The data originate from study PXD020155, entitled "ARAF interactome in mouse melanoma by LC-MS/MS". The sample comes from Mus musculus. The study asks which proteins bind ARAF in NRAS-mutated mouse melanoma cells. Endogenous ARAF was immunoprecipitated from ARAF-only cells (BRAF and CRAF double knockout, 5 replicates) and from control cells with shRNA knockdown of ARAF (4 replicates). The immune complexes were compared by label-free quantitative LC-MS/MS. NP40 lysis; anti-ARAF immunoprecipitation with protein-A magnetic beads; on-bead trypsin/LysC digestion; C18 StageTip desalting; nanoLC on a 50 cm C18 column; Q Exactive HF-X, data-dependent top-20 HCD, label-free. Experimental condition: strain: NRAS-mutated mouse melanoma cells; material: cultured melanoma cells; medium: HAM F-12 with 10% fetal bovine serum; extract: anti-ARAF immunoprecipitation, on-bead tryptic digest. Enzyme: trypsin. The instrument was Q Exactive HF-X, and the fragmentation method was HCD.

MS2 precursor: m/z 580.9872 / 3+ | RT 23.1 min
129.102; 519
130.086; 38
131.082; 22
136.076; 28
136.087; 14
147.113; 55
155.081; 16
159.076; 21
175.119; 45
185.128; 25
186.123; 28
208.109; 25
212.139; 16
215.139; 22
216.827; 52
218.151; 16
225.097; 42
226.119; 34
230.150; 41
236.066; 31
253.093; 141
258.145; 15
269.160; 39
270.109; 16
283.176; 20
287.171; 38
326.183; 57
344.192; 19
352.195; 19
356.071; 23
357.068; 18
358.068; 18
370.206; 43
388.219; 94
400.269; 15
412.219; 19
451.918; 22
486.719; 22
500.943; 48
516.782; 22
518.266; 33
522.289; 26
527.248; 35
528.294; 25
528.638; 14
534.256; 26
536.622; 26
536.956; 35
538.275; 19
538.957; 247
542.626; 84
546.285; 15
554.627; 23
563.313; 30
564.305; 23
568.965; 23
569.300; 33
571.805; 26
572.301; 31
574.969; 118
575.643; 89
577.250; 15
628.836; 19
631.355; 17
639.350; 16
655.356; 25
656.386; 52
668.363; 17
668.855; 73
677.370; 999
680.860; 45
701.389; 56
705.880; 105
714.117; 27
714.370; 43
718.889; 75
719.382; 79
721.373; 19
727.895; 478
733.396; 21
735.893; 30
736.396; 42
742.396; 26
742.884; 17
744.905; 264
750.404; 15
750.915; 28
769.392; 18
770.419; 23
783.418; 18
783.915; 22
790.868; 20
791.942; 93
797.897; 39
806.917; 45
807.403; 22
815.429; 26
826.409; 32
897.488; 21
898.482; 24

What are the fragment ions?
m/z 175.119: y1 +R
m/z 518.266: y4 +TQN
m/z 631.355: y5 +L
m/z 572.301: y9^2
m/z 677.370: y11^2 +PI
m/z 727.895: y12^2 +T
m/z 791.942: y13^2 +K
m/z 528.294: y13^3
m/z 159.076: b2 +GT
m/z 287.171: b3 +K
m/z 388.219: b4 +T
m/z 783.915: b14^2
m/z 668.363: y11-H2O^2
m/z 668.855: y11-NH3^2
m/z 718.889: y12-H2O^2
m/z 719.382: y12-NH3^2
m/z 269.160: b3-H2O
m/z 370.206: b4-H2O
m/z 131.082: a2

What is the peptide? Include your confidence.
GTKTPINRNQLTQNR
Confidence in the match: confident